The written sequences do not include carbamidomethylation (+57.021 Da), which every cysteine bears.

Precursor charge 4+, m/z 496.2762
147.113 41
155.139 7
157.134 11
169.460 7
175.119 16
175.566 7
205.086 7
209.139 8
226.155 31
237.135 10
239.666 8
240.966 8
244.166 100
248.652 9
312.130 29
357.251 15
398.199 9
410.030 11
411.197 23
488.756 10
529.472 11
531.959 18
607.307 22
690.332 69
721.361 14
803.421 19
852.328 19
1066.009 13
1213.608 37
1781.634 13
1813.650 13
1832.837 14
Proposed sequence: SSHVIPRPHSDVEAILPK
Match probability: 0.90
PTMs: none
Elemental formula: C88H144N26O26
Monoisotopic mass: 1981.0745 Da
Precursor error: +0.6 ppm
Share of listed intensity explained: 63%
Bond coverage: 7 of 17
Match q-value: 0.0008
Measured neutral mass: 1981.076 Da
Peaks accounted for:
244.166 → y2
690.332 → int. PRPHSD
147.113 → y1
1213.608 → b11
226.155 → y2-H2O
312.130 → b3
411.197 → b4
607.307 → b11²⁺
357.251 → y3
721.361 → b13²⁺
237.135 → int. HV
209.139 → int. HV-CO

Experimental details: Phosphopeptide enrichment by HAMMOC; proteomics LC-MS/MS processed with MaxQuant. Proteins were subjected to digestion with trypsin.